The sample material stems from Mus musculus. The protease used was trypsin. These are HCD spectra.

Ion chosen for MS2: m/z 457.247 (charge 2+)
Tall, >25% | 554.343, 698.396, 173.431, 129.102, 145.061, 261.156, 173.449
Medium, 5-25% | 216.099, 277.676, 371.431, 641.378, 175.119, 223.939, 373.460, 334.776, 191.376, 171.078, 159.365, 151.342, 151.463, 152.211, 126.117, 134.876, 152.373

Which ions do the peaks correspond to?
175.12  y1
554.34  y5
277.68  y5^2
641.38  y6
698.40  y7
145.06  b2
216.10  b3

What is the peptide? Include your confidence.
SGAGSPPGKR (firm)

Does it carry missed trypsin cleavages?
1 missed: after K9.

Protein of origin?
Serine/arginine repetitive matrix protein 2 (Srrm2, Q8BTI8), residues 1175 to 1184.